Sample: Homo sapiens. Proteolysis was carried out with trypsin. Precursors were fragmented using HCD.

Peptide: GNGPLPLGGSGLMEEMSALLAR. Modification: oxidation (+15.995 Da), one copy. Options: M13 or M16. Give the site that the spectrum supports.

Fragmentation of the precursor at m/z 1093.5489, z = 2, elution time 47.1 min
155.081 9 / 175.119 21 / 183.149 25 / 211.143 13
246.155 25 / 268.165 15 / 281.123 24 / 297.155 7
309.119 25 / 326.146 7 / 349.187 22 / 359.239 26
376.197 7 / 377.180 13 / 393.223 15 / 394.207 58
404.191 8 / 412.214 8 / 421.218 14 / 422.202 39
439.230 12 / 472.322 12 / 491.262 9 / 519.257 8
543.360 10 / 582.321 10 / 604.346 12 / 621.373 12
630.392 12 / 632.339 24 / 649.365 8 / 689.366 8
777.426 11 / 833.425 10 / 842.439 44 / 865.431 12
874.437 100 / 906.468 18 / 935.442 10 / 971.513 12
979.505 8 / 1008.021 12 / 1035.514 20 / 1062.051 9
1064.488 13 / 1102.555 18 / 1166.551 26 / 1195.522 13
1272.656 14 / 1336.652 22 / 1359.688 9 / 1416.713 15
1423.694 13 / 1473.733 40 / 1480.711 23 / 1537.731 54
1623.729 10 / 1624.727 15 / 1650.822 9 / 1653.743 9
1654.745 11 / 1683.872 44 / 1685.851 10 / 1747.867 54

The peptide is GNGPLPLGGSGLMEEM(+15.99)SALLAR, with the modification on M16. The observation of y7 at 777.426, y8 at 906.468 and y9 at 1035.514 is consistent with M16 and inconsistent with M13.

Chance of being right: 98%
Peak annotations: {"y1": 175.12, "y2": 246.16, "y3": 359.24, "y4": 472.32, "y5": 543.36, "y6": 630.39, "y7": 777.43, "y8": 906.47, "y9": 1035.51, "y10": 1166.55, "y12": 1336.65, "y13": 1423.69, "y14": 1480.71, "y15": 1537.73, "y16": 1650.82, "y17": 1747.87, "y17++": 874.44, "y19++": 979.51, "y20++": 1008.02, "b4": 326.15, "b5": 439.23, "b7": 649.37, "y9-CH4SO": 971.51, "y10-CH4SO": 1102.56, "y12-CH4SO": 1272.66, "y13-CH4SO": 1359.69, "y14-CH4SO": 1416.71, "y15-CH4SO": 1473.73, "y17-CH4SO": 1683.87, "y17-CH4SO++": 842.44, "y17-H2O++": 865.43, "b4-NH3": 309.12, "b5-H2O": 421.22, "b5-NH3": 422.20, "b6-NH3": 519.26, "b7-NH3": 632.34, "b8-NH3": 689.37, "a7": 621.37, "int GP": 155.08, "int PL-CO": 183.15, "int PL": 211.14, "int GPL": 268.17}